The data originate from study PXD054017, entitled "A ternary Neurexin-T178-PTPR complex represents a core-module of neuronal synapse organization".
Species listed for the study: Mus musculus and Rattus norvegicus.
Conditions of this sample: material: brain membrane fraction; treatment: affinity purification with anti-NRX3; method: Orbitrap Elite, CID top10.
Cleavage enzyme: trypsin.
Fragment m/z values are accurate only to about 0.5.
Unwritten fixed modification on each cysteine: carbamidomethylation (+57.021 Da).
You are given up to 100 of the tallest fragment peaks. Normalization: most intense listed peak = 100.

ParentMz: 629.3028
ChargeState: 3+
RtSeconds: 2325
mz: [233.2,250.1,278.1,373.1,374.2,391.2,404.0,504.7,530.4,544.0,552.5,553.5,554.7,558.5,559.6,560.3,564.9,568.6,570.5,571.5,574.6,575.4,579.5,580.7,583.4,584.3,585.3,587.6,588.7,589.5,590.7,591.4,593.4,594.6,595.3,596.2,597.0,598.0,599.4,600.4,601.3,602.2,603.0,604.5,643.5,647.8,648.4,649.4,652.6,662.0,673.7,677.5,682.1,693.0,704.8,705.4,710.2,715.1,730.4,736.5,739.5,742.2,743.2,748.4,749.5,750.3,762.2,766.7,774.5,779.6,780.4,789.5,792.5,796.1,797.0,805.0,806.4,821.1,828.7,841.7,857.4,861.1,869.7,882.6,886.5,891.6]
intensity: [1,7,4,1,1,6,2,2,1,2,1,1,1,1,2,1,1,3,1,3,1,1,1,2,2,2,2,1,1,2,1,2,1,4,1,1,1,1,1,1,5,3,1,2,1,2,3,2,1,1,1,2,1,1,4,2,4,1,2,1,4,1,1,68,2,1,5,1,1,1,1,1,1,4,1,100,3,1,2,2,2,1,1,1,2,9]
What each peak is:
648.4 y5
604.5 y11++
704.8 y13++ +NS
748.4 y14++ +S
805.0 y15++ +I
886.5 y16++ +Y
278.1 b2 +NY
391.2 b3 +I
250.1 a2
Shortlist:
- NYISNSAQSN[Deamidated]GTLMKEK (90%)
Mods: deamidation on N10
Monoisotopic mass: 1884.8887 Da
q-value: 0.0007
Precursor neutral mass: 1884.887 Da
Residues whose order the peaks leave open: N5-S6, A7-T12, L13-K17